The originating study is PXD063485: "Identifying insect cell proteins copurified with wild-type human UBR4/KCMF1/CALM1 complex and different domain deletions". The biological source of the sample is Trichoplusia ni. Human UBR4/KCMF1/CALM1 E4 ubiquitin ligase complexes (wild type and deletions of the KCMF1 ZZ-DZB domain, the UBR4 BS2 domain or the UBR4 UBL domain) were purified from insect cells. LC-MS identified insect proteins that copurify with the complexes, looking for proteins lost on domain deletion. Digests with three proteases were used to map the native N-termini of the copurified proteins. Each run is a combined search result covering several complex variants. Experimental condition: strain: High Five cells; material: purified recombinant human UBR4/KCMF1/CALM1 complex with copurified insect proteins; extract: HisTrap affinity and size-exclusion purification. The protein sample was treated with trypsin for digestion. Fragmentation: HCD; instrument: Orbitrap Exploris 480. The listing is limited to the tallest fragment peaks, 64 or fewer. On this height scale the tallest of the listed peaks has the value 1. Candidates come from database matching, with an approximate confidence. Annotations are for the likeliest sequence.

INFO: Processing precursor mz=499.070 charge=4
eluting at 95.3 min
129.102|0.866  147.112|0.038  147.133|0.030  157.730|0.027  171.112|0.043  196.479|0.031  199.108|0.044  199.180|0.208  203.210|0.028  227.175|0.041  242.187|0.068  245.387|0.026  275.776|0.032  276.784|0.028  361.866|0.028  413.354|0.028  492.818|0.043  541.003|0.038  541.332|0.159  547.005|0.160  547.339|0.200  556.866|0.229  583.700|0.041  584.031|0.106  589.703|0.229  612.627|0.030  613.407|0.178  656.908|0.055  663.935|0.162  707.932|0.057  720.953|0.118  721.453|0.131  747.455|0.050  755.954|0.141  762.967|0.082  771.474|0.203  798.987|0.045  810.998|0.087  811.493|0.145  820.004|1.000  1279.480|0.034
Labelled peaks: y1+ = 147.112 | y9++ = 556.866 | y10++ = 613.407 | y11++ = 663.935 | y12++ = 720.953 | y13++ = 771.474 | y14++ = 820.004 | y14+++ = 547.005 | y15+++ = 589.703 | b2+ = 227.175 | b14++ = 810.998 | b14+++ = 541.003 | y1-H2O+ = 129.102 | y2-H2O+ = 242.187 | y13-NH3++ = 762.967 | y14-NH3++ = 811.493 | a2+ = 199.180 | internal PT-CO = 171.112 | internal PT = 199.108 | y14+++ isotope = 547.339 | y12++ isotope = 721.453
Match: ILKPTNTLLNRLSRLLK - 99%
Modified residues: none
Theoretical neutral mass: 1992.2572 Da
Backbone bonds with an ion: 9 of 16
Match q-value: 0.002
Protein match: CCR4-NOT transcription complex subunit 1 (LOC113504324, A0A7E5WNX7)
Position in protein: 109-125
Taxon: Trichoplusia ni
Residues whose order the peaks leave open: L9-R14